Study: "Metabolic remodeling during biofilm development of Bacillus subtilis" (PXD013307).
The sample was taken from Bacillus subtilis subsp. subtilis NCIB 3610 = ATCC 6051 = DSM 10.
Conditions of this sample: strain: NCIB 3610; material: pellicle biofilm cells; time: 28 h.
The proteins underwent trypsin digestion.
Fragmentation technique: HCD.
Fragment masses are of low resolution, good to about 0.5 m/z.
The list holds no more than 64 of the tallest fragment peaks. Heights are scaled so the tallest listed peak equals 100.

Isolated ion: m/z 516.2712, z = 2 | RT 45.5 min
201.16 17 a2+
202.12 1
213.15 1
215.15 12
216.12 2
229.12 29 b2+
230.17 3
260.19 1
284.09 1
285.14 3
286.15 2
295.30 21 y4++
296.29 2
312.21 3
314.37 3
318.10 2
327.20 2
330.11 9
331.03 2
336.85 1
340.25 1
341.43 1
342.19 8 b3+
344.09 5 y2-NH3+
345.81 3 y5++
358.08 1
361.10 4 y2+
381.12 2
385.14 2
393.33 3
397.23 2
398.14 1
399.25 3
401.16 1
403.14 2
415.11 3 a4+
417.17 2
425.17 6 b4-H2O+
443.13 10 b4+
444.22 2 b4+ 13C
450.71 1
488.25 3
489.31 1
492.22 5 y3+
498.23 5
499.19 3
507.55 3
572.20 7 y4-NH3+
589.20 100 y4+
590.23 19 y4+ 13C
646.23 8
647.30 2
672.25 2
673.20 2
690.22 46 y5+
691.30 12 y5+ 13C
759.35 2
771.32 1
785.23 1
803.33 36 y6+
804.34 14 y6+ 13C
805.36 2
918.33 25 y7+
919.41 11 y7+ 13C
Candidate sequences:
1. LDITPMWR, probability 99%
Monoisotopic mass: 1030.5270 Da
Intensity explained: 78%
Backbone bonds with an ion: 6 of 7
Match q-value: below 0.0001
Precursor neutral mass: 1030.528 Da